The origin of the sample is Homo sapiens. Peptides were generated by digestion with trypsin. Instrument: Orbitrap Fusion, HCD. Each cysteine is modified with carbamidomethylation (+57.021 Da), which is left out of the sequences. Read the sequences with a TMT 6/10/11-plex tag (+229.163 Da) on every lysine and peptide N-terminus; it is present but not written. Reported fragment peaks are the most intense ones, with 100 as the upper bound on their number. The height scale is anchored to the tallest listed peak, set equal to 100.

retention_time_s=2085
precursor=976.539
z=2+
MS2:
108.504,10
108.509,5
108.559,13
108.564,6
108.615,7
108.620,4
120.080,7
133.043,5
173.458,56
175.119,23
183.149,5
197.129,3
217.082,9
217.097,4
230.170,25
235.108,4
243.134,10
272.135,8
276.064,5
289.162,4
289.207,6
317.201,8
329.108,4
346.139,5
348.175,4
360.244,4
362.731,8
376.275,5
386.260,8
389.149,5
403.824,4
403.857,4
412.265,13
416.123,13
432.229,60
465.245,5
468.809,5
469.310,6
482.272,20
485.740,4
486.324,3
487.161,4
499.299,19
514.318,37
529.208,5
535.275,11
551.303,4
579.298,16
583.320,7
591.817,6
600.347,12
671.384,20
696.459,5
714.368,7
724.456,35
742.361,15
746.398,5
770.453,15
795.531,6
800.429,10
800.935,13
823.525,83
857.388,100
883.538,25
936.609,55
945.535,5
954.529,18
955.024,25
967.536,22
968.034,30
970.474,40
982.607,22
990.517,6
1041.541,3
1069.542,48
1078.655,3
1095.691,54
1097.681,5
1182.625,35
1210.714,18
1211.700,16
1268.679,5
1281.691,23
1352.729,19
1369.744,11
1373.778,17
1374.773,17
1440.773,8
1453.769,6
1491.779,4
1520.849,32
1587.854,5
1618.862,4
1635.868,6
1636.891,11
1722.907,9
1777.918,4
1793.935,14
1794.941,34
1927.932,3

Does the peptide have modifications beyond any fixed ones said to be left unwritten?
Nope.

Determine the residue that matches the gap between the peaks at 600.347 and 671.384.
The two peaks differ by 71.037; this matches alanine (A), residue mass 71.037.

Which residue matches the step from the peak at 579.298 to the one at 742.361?
The observed gap, 163.063, agrees with the residue mass of tyrosine (Y), 163.063.

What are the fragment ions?
175.119 -> y(1), 289.162 -> y(2), 499.299 -> y(4), 600.347 -> y(5), 671.384 -> y(6), 770.453 -> y(7), 883.538 -> y(8), 982.607 -> y(9), 1095.691 -> y(10), 1210.714 -> y(11), 1373.778 -> y(12), 1520.849 -> y(13), 1635.868 -> y(14), 317.201 -> b(1), 432.229 -> b(2), 579.298 -> b(3), 742.361 -> b(4), 857.388 -> b(5), 970.474 -> b(6), 1069.542 -> b(7), 1182.625 -> b(8), 1281.691 -> b(9), 1352.729 -> b(10), 1453.769 -> b(11), 272.135 -> y(2)-NH3, 482.272 -> y(4)-NH3, 583.320 -> y(5)-NH3, 1078.655 -> y(10)-NH3, 1618.862 -> y(14)-NH3, 289.207 -> a(1), 551.303 -> a(3), 714.368 -> a(4), 1041.541 -> a(7), 967.536 -> prec-H2O(2+), 968.034 -> prec-NH3(2+), 120.080 -> imm. F, 230.170 -> whole tag, 1374.773 -> y(12)+i

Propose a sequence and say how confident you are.
SDFYDIVLVATPLNR (prob. 0.99)

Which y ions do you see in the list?
y1, y2, y4, y5, y6, y7, y8, y9, y10, y11, y12, y13 and y14.

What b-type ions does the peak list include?
b1, b2, b3, b4, b5, b6, b7, b8, b9, b10 and b11.

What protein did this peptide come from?
Prenylcysteine oxidase 1 (PCYOX1, Q9UHG3), residues 305 to 319.